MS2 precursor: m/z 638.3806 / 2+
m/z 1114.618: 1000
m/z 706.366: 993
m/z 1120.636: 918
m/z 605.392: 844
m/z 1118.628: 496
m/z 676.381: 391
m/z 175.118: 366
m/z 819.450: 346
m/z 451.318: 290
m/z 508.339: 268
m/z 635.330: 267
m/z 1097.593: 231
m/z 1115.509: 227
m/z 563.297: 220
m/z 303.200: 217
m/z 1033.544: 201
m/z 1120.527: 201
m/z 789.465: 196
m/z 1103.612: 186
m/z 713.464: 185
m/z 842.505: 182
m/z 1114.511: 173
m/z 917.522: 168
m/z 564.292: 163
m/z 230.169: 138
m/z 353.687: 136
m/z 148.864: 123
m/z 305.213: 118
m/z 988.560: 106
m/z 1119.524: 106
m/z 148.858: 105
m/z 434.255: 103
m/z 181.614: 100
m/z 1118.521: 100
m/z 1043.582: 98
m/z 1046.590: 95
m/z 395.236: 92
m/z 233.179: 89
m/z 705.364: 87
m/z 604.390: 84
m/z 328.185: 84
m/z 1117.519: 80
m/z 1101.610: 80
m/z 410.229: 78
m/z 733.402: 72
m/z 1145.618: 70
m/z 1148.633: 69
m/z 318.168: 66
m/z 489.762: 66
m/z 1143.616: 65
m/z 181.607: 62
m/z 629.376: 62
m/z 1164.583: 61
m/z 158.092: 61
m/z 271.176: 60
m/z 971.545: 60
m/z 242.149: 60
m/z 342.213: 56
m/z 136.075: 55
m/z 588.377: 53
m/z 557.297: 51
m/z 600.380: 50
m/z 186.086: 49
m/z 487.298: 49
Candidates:
- (+304.21)-EELLQALR | 0.99
Formula: C50[13C]7H99N13[15N]2O17
Theoretical neutral mass: 1274.7519 Da
Precursor error: -4.1 ppm
Bonds covered: 7 of 7
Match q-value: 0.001
Protein's organism: Homo sapiens
Peaks accounted for: 175.118 y1 +R, 487.298 y4 +QAL, 600.380 y5 +L, 713.464 y6 +L, 842.505 y7 +E, 434.255 b1 +(+304.21)-E, 563.297 b2 +E, 676.381 b3 +L, 789.465 b4 +L, 917.522 b5 +Q, 988.560 b6 +A, 158.092 y1-NH3, 271.176 y2-NH3, 342.213 y3-NH3, 629.376 p-H2O++, 305.213 intact tag

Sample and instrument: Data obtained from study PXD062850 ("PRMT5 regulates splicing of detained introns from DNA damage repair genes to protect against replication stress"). Sample origin: Homo sapiens. The study asks why Merkel cell carcinoma cells are sensitive to PRMT5 inhibition. Cells were treated with a PRMT5 inhibitor for 4, 8 or 12 days and profiled by multiplexed TMT proteomics, alongside CRISPR screening and transcriptome analysis of detained intron splicing. Digest: trypsin. Fragmentation was carried out by HCD, with Orbitrap Eclipse as the instrument.